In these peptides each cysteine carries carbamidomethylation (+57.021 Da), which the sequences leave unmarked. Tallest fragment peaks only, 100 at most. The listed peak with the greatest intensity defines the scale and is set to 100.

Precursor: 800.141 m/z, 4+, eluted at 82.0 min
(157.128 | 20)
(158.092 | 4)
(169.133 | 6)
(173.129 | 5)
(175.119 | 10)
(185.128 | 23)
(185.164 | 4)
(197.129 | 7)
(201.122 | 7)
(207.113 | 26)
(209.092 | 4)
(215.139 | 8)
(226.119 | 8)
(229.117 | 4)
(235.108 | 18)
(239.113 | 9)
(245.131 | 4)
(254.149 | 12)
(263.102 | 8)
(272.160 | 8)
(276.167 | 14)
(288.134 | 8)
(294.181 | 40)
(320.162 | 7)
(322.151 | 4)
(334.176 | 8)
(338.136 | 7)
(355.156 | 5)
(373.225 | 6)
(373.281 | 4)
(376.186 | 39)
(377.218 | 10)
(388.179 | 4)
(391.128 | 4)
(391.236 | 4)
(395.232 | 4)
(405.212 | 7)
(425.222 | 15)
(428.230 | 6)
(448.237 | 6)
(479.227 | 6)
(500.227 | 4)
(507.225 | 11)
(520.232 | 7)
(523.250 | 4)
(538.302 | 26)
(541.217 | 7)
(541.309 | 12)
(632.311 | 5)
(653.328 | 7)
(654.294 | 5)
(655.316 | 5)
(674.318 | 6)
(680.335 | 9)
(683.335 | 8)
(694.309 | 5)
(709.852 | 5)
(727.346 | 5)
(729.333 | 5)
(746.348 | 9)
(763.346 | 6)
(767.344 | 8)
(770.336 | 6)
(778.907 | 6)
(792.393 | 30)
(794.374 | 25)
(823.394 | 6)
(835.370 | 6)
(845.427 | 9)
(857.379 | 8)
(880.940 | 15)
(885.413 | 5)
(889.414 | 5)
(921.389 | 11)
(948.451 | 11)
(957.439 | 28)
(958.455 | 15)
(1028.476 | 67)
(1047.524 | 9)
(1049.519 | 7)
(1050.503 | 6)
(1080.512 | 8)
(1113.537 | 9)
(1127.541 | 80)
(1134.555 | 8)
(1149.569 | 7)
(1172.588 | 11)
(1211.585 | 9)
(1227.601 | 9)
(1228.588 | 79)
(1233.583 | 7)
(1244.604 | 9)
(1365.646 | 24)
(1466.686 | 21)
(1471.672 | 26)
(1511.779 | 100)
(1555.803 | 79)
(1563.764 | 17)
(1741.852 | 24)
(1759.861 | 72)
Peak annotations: 158.09 = y1-NH3+, 175.12 = y1+, 185.13 = b2+, 254.15 = b3-H2O+, 272.16 = b3+, 276.17 = y2+, 294.18 = internal PPV, 320.16 = internal VYG, 334.18 = internal SFV, 388.18 = y3-NH3+, 405.21 = y3+, 479.23 = y7++, 655.32 = b12++, 674.32 = y11-H2O++, 680.34 = y5+, 683.34 = y11++, 794.37 = y6+, 823.39 = y14-NH3++, 957.44 = y7+, 1028.48 = y8+, 1127.54 = y9+, 1211.59 = y10-NH3+, 1228.59 = y10+, 1365.65 = y11+, 1466.69 = y12+, 1741.85 = y15-H2O+, 1759.86 = y15+
Top candidate: LASFVYGVM(+15.99)SHTEPPVTHTVAYNFQETR, 99%
Modified residues: oxidation on M9
Monoisotopic mass: 3196.5288 Da
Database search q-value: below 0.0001
Residues the ladder does not order: L1-A2, F4-T12, P14-V16, F24-Q25

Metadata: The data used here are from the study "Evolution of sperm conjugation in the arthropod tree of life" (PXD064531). Experimental condition: organism: Cuerna striata; material: spermatostyles (pooled from several males); extract: SDS-PAGE gel slice, in-gel tryptic digest; fraction: gel slice 2. Digested with trypsin. Instrument | Orbitrap Fusion Lumos.